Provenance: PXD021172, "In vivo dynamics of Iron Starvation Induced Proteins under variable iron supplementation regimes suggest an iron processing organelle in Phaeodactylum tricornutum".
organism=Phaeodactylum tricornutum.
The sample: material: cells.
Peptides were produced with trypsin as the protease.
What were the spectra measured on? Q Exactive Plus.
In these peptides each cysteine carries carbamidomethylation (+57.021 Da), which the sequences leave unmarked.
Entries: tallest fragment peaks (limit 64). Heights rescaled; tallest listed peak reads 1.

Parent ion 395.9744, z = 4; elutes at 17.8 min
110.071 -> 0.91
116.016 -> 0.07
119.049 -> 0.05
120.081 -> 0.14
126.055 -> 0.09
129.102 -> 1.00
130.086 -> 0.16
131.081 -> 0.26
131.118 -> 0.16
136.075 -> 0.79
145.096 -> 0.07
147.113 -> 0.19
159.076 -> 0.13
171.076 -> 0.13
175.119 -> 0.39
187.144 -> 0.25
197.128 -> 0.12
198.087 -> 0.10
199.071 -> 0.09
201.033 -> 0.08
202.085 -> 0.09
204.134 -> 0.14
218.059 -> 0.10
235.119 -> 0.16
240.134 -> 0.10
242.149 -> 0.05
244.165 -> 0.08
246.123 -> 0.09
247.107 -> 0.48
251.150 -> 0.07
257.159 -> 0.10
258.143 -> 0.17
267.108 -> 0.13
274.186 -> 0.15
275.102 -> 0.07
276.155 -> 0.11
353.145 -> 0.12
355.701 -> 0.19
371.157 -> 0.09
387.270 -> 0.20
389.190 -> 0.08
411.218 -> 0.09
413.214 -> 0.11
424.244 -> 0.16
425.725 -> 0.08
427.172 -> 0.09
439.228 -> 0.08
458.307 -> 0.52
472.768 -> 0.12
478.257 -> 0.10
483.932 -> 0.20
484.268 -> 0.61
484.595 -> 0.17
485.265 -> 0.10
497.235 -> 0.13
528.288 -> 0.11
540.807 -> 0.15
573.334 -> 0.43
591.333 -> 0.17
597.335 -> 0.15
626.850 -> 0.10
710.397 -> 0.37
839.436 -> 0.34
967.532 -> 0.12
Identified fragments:
  175.119 y1 +R
  274.186 y2 +V
  387.270 y3 +I
  458.307 y4 +A
  573.334 y5 +D
  710.397 y6 +H
  355.701 y6(2+)
  839.436 y7 +E
  967.532 y8 +K
  484.268 y8(2+)
  540.807 y9(2+) +I
  591.333 y10(2+) +T
  626.850 y11(2+) +A
  242.149 b2 +IQ
  257.159 y2-17
  411.218 y7-18(2+)
  131.081 int. SA-28
  159.076 int. SA
  240.134 int. KE-18
  258.143 int. KE
  267.108 int. EH
  110.071 H immonium
Candidate sequences: {"IQSATIKEHDAIVR": "99%"}
Chemical formula: C68H117N21O22
Monoisotopic mass: 1579.8682 Da
Precursor mass error: +0.2 ppm
Share of listed intensity explained: 46%
Backbone bonds with an ion: 12 of 13
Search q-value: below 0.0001
Protein: Uncharacterized protein (PTTT1_LOCUS3893, A0A8J9SN50)
Taxon: Phaeodactylum tricornutum